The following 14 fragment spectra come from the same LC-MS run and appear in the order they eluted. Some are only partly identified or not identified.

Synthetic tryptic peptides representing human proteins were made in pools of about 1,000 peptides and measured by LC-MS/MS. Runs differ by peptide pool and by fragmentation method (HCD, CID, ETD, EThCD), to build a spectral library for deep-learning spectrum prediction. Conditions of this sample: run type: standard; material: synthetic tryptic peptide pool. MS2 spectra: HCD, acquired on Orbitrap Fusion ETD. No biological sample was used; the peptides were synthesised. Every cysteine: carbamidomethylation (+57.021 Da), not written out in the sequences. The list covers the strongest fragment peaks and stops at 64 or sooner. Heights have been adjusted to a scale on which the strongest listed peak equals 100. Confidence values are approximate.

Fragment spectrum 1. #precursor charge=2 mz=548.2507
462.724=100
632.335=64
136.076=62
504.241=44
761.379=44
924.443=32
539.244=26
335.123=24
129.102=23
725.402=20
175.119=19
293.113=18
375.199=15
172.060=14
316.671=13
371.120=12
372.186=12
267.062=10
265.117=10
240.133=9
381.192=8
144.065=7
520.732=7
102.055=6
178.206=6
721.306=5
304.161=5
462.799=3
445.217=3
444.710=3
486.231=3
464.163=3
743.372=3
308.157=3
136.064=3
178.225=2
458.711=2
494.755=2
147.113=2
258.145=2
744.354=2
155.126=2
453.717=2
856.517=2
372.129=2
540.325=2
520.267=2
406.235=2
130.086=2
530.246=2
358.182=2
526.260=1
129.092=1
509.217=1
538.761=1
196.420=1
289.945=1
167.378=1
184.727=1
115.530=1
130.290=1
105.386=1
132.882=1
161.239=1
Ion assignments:
102.06: imm E
136.08: imm Y
144.07: a1+
172.06: b1+
175.12: y1+
240.13: EK-H2O internal
258.15: EK internal
265.12: YE-CO internal
293.11: YE internal
304.16: y2+
308.16: y5-NH3++
316.67: y5++
335.12: b2+
372.19: y6-H2O++
375.20: y3+
381.19: y6++
453.72: y7-H2O++
462.72: y7++
464.16: b3+
486.23: y4-H2O+
504.24: y4+
539.24: prec-H2O++
632.34: y5+
721.31: b5+
743.37: y6-H2O+
744.35: y6-NH3+
761.38: y6+
924.44: y7+
Proposed peptide: [Acetyl]-EYEKEAER
Estimated probability: 0.90

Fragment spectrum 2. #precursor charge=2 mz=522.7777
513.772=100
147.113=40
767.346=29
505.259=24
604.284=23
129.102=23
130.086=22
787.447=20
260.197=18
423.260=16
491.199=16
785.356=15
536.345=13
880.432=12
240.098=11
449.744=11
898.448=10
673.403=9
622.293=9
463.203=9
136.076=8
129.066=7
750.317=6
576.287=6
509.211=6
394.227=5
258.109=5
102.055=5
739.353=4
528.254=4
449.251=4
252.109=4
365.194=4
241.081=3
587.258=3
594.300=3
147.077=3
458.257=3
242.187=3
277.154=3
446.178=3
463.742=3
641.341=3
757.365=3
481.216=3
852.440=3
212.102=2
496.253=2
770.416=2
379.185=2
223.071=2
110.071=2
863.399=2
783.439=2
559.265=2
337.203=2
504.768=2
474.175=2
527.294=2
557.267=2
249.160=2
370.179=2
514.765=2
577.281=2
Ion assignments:
102.06: a1+
110.07: imm H
129.10: y1-H2O+
130.09: y1-NH3+
136.08: imm Y
147.11: y1+
240.10: b2-H2O+
241.08: b2-NH3+
242.19: y2-H2O+
249.16: LY-CO internal
252.11: NH internal
258.11: b2+
260.20: y2+
277.15: LY internal
337.20: y5++
365.19: NHL internal
394.23: y6++
423.26: y3+
449.74: y7-NH3++
458.26: y7++
481.22: a4+
491.20: b4-H2O+
509.21: b4+
513.77: prec-H2O++
527.29: HLYL internal
528.25: NHLY internal
536.35: y4+
594.30: a5+
604.28: b5-H2O+
622.29: b5+
673.40: y5+
757.37: a6+
767.35: b6-H2O+
770.42: y6-NH3+
785.36: b6+
787.45: y6+
880.43: b7-H2O+
898.45: b7+
Proposed peptide: EQNHLYLK
Estimated probability: 0.99

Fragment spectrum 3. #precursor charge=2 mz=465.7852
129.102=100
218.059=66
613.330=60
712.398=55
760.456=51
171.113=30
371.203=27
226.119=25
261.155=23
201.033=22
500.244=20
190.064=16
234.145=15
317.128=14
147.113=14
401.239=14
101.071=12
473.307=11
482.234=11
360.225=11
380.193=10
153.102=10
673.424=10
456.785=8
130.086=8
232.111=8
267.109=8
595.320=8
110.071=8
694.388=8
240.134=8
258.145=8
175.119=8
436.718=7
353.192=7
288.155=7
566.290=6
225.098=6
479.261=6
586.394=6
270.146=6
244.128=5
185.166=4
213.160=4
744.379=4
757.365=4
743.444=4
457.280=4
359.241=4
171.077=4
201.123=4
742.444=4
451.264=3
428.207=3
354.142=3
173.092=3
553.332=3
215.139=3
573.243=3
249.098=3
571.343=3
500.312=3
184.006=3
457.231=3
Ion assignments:
129.10: y1-H2O+
130.09: y1-NH3+
147.11: y1+
171.11: b1+
240.13: b2-H2O+
244.13: y2-NH3+
258.15: b2+
261.16: y2+
270.15: SSI-H2O internal
288.16: SSI internal
360.23: y3+
401.24: SSIL internal
473.31: y4+
553.33: b5-H2O+
571.34: b5+
586.39: y5+
673.42: y6+
742.44: y7-H2O+
760.46: y7+
Proposed peptide: [Acetyl]-KSSILVNK
Estimated probability: 0.90

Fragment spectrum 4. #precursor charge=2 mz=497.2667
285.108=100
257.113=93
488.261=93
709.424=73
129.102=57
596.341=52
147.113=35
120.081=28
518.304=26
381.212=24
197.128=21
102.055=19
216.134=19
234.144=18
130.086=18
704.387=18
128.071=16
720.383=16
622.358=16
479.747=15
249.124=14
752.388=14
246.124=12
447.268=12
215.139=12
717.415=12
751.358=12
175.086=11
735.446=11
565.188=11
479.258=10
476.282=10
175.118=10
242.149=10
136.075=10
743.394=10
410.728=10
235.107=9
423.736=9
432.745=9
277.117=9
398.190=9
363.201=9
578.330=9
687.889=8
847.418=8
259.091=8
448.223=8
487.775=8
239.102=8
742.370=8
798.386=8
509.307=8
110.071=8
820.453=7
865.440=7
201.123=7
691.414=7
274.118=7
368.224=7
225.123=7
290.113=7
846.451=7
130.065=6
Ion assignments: no assignments
Proposed peptide: no peptide assigned

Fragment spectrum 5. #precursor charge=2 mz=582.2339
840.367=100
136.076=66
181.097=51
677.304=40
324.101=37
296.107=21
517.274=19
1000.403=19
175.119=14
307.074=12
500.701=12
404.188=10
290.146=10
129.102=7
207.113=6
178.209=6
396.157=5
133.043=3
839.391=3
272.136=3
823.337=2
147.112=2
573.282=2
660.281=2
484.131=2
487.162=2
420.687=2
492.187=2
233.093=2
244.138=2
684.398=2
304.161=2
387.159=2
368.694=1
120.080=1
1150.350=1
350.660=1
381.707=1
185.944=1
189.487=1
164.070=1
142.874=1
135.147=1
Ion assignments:
133.04: imm C(cam)
136.08: imm Y
175.12: y1+
272.14: y2-H2O+
290.15: y2+
296.11: a2+
324.10: b2+
387.16: y3-NH3+
404.19: y3+
420.69: y6++
484.13: CYC internal
487.16: b3+
492.19: y7-NH3++
500.70: y7++
517.27: y4+
660.28: y5-NH3+
677.30: y5+
823.34: y6-NH3+
840.37: y6+
1000.40: y7+
Proposed peptide: YCYCLNN[Deamidated]R
Estimated probability: 0.95

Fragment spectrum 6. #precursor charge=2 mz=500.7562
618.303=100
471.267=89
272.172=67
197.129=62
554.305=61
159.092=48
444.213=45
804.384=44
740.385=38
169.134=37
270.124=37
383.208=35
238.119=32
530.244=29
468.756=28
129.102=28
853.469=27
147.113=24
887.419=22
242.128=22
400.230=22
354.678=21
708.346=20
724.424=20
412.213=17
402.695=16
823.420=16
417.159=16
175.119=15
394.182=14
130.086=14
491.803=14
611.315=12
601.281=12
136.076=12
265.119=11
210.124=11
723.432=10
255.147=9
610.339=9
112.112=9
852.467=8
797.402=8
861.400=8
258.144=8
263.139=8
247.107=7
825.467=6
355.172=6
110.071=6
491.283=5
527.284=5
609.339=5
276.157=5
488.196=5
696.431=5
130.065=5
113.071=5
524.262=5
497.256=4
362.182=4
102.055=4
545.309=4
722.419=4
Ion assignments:
112.11: a1+
159.09: imm W
169.13: a2+
175.12: y1+
197.13: b2+
255.15: y2-NH3+
272.17: y2+
383.21: b3+
394.18: y6-NH3++
400.23: y3+
402.70: y6++
468.76: prec-CH4SO++
471.27: y4+
530.24: b4+
554.31: y5-CH4SO+
601.28: b5+
618.30: y5+
740.39: y6-CH4SO+
797.40: y7-CH4SO+
804.38: y6+
861.40: y7+
Proposed peptide: [Delta:H(2)C(2)]-LGWM[Oxidation]AQPR
Estimated probability: 0.85

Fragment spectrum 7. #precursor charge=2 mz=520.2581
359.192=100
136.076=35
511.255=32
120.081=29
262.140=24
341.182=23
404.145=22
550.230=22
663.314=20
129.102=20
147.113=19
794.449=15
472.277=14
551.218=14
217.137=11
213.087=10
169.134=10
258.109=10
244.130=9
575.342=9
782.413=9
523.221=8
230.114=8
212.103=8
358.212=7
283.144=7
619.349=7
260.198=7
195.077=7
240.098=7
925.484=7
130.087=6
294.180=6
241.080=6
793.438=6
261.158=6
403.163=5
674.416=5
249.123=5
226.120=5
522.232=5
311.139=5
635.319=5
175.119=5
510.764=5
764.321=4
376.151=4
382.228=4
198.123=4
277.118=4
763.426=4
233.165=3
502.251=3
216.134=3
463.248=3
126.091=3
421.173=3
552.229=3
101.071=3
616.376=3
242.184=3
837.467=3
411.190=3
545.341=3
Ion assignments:
101.07: a1+
120.08: imm F
129.10: y1-H2O+
130.09: y1-NH3+
136.08: imm Y
147.11: y1+
213.09: PN[Deamidated] internal
230.11: a2+
233.17: FI-CO internal
240.10: b2-H2O+
241.08: b2-NH3+
244.13: y2-H2O+
258.11: b2+
261.16: FI internal
262.14: y2+
283.14: YF-CO internal
311.14: YF internal
341.18: y3-H2O+
358.21: FIP internal
359.19: y3+
403.16: b3-H2O+
404.15: b3-NH3+
421.17: b3+
472.28: y4+
511.26: prec-H2O++
550.23: b4-H2O+
551.22: b4-NH3+
619.35: y5+
663.31: b5-H2O+
782.41: y6+
Proposed peptide: QEYFIPN[Deamidated]K
Estimated probability: 0.98

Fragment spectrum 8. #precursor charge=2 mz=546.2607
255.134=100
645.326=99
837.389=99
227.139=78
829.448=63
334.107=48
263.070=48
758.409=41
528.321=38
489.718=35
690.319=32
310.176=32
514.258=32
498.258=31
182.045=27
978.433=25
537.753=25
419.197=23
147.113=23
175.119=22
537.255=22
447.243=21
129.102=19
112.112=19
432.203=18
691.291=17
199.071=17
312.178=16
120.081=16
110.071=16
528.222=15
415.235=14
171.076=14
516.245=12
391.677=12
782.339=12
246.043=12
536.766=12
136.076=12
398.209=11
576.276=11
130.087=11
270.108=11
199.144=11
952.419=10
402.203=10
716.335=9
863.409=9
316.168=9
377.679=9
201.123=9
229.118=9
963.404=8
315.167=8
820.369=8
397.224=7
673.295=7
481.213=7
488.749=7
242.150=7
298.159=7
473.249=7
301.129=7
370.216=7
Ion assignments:
110.07: imm H
112.11: a1+
120.08: imm F
129.10: y1-H2O+
130.09: y1-NH3+
136.08: imm Y
147.11: y1+
227.14: a2+
255.13: b2+
301.13: HY internal
310.18: y2+
391.68: b6++
402.20: b3+
419.20: y6++
516.25: b4+
528.22: FNEH internal
537.26: prec-H2O++
537.75: prec-NH3++
576.28: y4+
673.30: y5-NH3+
690.32: y5+
782.34: b6+
820.37: y6-NH3+
837.39: y6+
952.42: y7+
Proposed peptide: [Delta:H(2)C(2)]-LDFNEHYK
Estimated probability: 0.50

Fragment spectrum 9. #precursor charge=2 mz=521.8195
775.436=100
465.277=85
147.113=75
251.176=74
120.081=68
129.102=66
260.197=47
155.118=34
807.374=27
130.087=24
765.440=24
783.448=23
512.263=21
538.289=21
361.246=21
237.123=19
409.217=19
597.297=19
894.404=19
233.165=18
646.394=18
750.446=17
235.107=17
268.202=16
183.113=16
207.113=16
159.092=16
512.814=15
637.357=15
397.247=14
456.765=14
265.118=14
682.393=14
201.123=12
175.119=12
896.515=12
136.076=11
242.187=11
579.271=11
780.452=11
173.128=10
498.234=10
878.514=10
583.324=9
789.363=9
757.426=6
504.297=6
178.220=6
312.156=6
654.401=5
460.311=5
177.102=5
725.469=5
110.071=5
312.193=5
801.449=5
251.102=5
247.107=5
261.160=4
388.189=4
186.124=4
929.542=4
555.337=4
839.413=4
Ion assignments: no assignments
Proposed peptide: unknown

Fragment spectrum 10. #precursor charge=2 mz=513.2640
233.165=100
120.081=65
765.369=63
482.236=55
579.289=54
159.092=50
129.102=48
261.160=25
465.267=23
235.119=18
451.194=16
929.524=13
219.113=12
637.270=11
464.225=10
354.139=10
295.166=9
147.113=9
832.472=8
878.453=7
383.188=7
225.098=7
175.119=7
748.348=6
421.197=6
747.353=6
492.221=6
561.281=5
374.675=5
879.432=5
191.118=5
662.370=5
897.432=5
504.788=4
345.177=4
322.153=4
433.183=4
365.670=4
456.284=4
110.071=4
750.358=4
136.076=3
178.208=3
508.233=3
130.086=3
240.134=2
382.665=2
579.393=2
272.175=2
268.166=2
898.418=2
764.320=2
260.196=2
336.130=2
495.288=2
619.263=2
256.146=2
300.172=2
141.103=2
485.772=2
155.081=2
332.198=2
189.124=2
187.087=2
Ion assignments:
110.07: imm H
120.08: imm F
129.10: y1-H2O+
130.09: y1-NH3+
147.11: y1+
159.09: imm W
225.10: HS internal
233.17: a2+
235.12: PH internal
240.13: y2-H2O+
261.16: b2+
272.18: LW-CO internal
300.17: LW internal
322.15: PHS internal
336.13: HSE[Dehydrated] internal
345.18: y3+
374.68: y6-NH3++
383.19: y6++
421.20: WPH internal
433.18: PHSE[Dehydrated] internal
464.23: y4-H2O+
482.24: y4+
508.23: WPHS internal
561.28: y5-H2O+
579.29: y5+
747.35: y6-H2O+
748.35: y6-NH3+
765.37: y6+
878.45: y7+
Proposed peptide: FLWPHSE[Dehydrated]K
Estimated probability: 0.80
Close rivals: FLWPHS[Dehydrated]EK 0.10
The peaks do not settle the modification site.

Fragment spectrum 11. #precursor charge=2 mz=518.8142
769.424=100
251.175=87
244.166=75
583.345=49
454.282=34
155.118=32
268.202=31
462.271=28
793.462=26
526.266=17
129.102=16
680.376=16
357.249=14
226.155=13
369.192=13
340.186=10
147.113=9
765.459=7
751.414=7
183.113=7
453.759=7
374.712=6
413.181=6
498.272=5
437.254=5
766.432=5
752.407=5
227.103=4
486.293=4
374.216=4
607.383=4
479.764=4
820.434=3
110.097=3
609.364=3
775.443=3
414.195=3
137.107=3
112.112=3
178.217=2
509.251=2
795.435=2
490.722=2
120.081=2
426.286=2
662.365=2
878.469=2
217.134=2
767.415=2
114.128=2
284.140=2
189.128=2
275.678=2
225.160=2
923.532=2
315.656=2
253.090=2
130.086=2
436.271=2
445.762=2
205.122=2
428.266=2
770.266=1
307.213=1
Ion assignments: no assignments
Proposed peptide: not identified

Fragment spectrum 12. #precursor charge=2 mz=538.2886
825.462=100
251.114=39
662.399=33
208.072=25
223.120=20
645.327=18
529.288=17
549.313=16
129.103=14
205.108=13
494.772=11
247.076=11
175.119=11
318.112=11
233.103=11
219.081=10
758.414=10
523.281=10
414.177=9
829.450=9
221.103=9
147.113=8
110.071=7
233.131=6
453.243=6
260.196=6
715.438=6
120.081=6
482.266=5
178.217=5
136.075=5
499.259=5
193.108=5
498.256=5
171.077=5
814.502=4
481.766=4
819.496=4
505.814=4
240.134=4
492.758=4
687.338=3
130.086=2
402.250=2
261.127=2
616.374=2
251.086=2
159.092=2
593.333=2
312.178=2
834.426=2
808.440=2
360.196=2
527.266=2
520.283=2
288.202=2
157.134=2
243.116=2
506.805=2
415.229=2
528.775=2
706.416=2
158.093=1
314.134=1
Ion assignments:
110.07: imm H
120.08: imm F
136.08: imm Y
158.09: y1-NH3+
175.12: y1+
223.12: a2+
233.10: b2-H2O+
251.11: b2+
288.20: y2+
402.25: y3+
414.18: b3+
481.77: y7++
482.27: y7++ iso1
527.27: b4+
529.29: prec-H2O++
549.31: y4+
662.40: y5+
808.44: y6-NH3+
825.46: y6+
Proposed peptide: [Delta:H(2)C(2)]-SHYLFNLR
Estimated probability: 0.75

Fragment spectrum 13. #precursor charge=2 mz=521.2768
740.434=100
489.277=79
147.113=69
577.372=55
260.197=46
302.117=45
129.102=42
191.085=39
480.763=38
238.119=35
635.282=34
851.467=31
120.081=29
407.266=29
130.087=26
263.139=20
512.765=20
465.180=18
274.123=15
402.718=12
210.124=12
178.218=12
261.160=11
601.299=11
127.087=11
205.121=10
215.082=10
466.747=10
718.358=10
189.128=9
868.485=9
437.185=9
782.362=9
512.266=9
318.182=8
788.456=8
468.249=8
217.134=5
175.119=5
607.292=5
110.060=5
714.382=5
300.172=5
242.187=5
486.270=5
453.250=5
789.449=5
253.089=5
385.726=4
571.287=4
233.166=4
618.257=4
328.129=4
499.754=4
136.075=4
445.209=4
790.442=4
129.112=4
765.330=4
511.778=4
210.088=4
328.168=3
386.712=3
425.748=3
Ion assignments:
120.08: imm F
129.10: y1-H2O+
130.09: y1-NH3+
136.08: imm Y
147.11: y1+
233.17: LF-CO internal
238.12: b2-CH4SO+
242.19: y2-H2O+
260.20: y2+
261.16: LF internal
274.12: a2+
302.12: b2+
318.18: GLF internal
407.27: y3+
437.19: a3+
465.18: b3+
489.28: prec-CH4SO++
512.27: prec-H2O++
512.77: prec-NH3++
571.29: b5-CH4SO+
577.37: y5+
607.29: a5+
618.26: b5-NH3+
635.28: b5+
718.36: b6-CH4SO+
740.43: y6+
765.33: b6-NH3+
782.36: b6+
851.47: y7-NH3+
Proposed peptide: [Delta:H(2)C(2)]-M[Oxidation]QYGLFLK
Estimated probability: 0.90

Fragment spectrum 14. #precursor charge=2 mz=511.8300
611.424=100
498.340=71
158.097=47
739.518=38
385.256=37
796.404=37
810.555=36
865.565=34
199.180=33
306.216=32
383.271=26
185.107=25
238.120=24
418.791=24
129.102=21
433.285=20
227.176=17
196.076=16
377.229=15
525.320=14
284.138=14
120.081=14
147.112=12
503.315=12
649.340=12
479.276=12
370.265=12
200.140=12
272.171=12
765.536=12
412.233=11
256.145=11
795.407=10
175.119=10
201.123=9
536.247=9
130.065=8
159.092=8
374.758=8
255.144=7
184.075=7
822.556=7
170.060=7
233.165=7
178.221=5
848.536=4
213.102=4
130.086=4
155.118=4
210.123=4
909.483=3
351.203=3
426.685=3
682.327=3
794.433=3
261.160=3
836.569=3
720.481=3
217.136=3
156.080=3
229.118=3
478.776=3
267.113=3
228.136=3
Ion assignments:
159.09: imm W
175.12: y1+
185.11: a1+
199.18: II-CO internal
200.14: AK internal
213.10: b1+
227.18: II internal
255.14: y2-NH3+
256.15: a2+
272.17: y2+
284.14: b2+
306.22: y5++
370.27: y6++
385.26: y3+
412.23: b3+
498.34: y4+
503.32: prec-NH3++
525.32: b4+
611.42: y5+
739.52: y6+
810.56: y7+
848.54: b7+
Proposed peptide: [Delta:H(2)C(2)]-WAKIILPR
Estimated probability: 0.80